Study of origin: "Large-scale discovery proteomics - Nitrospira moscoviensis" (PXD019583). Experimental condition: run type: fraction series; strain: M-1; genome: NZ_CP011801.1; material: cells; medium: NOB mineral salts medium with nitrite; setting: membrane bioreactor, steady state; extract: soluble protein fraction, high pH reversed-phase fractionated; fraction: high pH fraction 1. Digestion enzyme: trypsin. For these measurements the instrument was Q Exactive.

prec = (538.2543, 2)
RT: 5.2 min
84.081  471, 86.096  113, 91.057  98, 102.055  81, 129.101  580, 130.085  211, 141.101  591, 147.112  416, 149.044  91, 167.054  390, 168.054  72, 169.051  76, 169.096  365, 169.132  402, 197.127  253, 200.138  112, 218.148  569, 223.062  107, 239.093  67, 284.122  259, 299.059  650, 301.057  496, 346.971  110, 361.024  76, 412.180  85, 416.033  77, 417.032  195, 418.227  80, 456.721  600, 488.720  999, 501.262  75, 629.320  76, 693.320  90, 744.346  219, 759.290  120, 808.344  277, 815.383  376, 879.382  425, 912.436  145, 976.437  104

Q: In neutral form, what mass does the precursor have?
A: That works out to 1074.494 Da: (m/z − 1.00728) × 2.

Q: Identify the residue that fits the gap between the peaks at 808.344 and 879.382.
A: They sit 71.038 apart, and that matches alanine (A) (residue mass 71.037).

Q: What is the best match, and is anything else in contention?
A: VPADQM(+15.99)AEAK
Match probability: 99%
Other contenders: none found

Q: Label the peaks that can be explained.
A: 147.112 [y1 +K] | 218.148 [y2 +A] | 418.227 [y4 +AE] | 693.320 [y6 +QM(+15.99)] | 808.344 [y7 +D] | 879.382 [y8 +A] | 976.437 [y9 +P] | 488.720 [y9^2] | 197.127 [b2 +VP] | 129.101 [y1-H2O] | 130.085 [y1-NH3] | 200.138 [y2-H2O] | 501.262 [y5-CH4SO] | 629.320 [y6-CH4SO] | 744.346 [y7-CH4SO] | 815.383 [y8-CH4SO] | 912.436 [y9-CH4SO] | 456.721 [y9-CH4SO^2] | 169.132 [a2] | 284.122 [internal PAD] | 412.180 [internal PADQ] | 84.081 [imm K-NH3] | 102.055 [imm E]

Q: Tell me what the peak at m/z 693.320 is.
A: Ion y6 is the peak at m/z 693.320: the last 6 residues (QMAEAK), charge 1+.

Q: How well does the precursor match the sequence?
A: The m/z calculates to 538.2581, so the error is -7.0 ppm.

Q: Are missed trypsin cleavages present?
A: No, none.

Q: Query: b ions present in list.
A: b2.